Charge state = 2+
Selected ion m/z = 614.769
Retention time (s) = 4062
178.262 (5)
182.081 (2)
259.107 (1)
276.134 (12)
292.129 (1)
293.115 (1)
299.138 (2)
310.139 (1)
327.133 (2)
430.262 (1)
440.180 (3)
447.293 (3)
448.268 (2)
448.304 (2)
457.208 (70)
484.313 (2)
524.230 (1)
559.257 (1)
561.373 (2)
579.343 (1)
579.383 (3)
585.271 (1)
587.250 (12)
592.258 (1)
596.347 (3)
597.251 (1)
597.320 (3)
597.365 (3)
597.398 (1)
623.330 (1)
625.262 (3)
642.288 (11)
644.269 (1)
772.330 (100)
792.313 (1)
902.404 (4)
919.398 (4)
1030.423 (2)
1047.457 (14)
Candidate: YYPYGQFQY
Match probability: 99%
PTMs: none
Chemical formula: C62H73N11O16
Calculated mass: 1227.5237 Da
Explained intensity: 87%
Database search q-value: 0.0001
Observed mass: 1227.523 Da
Residues the ladder does not order: P3-Y4
Ion assignments:
  772.330 b6+
  457.208 y3+
  1047.457 b8+
  587.250 b4+
  276.134 QF internal
  642.288 y5+
  902.404 y7+
  919.398 b7+
  440.180 y3-NH3+
  625.262 y5-NH3+
  299.138 a2+
  327.133 b2+
  182.081 y1+
  1030.423 b8-NH3+
  559.257 a4+
  293.115 y2-NH3+
  644.269 b5+
  292.129 y2-H2O+
  585.271 y4+
  310.139 y2+

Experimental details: Organism(s): Homo sapiens. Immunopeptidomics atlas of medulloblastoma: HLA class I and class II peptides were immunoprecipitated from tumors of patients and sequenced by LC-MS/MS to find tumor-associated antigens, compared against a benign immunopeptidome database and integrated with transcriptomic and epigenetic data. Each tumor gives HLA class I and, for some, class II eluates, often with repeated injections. Sample conditions: material: brain tumor tissue; clinical group: medulloblastoma; extract: HLA class I immunoprecipitation (W6/32). The peptides were measured without protease digestion. Recorded with CID fragmentation (instrument: Orbitrap Fusion Lumos).